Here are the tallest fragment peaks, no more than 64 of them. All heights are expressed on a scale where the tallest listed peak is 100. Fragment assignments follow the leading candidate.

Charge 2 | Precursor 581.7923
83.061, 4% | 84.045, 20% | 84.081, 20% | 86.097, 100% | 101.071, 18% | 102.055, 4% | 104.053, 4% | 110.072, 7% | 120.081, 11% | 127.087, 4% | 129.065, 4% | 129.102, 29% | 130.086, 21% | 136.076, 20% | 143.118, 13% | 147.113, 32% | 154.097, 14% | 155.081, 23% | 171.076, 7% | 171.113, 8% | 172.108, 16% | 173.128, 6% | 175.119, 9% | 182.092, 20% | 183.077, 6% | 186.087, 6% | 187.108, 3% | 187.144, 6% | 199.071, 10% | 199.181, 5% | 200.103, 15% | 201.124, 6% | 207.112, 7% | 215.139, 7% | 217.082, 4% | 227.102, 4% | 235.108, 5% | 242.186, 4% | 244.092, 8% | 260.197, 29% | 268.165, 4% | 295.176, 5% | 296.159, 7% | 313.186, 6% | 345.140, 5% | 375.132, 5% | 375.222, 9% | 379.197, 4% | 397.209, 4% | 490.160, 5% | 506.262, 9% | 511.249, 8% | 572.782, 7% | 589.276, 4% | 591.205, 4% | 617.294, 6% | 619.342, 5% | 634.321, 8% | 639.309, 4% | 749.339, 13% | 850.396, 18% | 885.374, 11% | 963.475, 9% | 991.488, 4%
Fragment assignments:
147.113  y1
260.197  y2
375.222  y3
506.262  y4
634.321  y5
850.396  y7
963.475  y8
200.103  b2
313.186  b3
129.102  y1-H2O
130.086  y1-NH3
242.186  y2-H2O
617.294  y5-NH3
182.092  b2-H2O
183.077  b2-NH3
295.176  b3-H2O
296.159  b3-NH3
397.209  b4-NH3
511.249  b5-H2O
639.309  b6-H2O
885.374  b8-H2O
101.071  a1
172.108  a2
572.782  prec-H2O++
187.144  internal LT-CO
199.071  internal TD-H2O
215.139  internal LT
217.082  internal TD
244.092  internal DQ
345.140  internal TDQ
375.132  internal DQM
490.160  internal DQMD
84.045  Imm-Q-NH3
84.081  Imm-K-NH3
86.097  Imm-L/I
104.053  Imm-M
Shortlist:
1. QALTDQMDLK [almost certain, 99%]
Mods: none; Theoretical neutral mass: 1161.5700 Da; Intensity explained: 71%; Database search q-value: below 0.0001; Observed mass: 1161.570 Da

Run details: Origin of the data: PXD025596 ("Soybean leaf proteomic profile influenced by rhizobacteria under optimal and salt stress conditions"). Sample origin: Glycine max. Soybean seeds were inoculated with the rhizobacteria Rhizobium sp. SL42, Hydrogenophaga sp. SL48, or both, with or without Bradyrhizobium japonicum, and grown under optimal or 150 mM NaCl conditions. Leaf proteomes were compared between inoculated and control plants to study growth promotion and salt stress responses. Recorded for this sample: material: leaf; setting: growth chamber, vermiculite; time: 28 days after planting. The peptides come from proteins digested with trypsin. Data acquired on Q Exactive HF.